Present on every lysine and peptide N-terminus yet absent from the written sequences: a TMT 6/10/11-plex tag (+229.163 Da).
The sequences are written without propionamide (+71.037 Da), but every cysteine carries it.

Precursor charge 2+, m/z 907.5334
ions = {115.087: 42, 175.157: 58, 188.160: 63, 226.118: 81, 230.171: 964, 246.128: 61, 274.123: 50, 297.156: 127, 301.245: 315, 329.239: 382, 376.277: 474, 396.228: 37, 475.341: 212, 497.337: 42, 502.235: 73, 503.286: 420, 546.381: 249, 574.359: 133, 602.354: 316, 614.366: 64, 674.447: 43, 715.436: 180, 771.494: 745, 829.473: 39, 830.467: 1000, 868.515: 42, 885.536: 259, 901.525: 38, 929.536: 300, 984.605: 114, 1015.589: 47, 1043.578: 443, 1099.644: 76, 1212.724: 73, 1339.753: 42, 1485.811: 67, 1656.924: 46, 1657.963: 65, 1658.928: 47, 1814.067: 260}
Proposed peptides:
1. VCVLDVNPQAVK [99%]
Elemental formula: C75[13C]8H142N18[15N]2O22S
Intensity explained: 91%
Backbone bonds with an ion: 11 of 11
From protein: MAGUK p55 subfamily member 2 (Mpp2, Q9WV34)
Protein's organism: Mus musculus
Precursor neutral mass: 1813.052 Da
Residues the ladder does not order: none
Peak annotations: 376.277 is y1 | 475.341 is y2 | 546.381 is y3 | 674.447 is y4 | 771.494 is y5 | 885.536 is y6 | 984.605 is y7 | 1212.724 is y9 | 329.239 is b1 | 503.286 is b2 | 602.354 is b3 | 715.436 is b4 | 830.467 is b5 | 929.536 is b6 | 1043.578 is b7 | 868.515 is y6-NH3 | 301.245 is a1 | 574.359 is a3 | 1015.589 is a7 | 1814.067 is precursor | 226.118 is int. PQ | 246.128 is int. CV-CO | 274.123 is int. CV | 297.156 is int. PQA | 396.228 is int. PQAV | 502.235 is int. CVLD | 230.171 is cleaved tag

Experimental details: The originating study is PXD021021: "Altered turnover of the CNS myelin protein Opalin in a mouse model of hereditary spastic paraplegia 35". Species sampled: Mus musculus. Digest: trypsin. The data come from LTQ Orbitrap Velos. Fragment m/z values are singly charged equivalents where a charge could be assigned, and as recorded otherwise.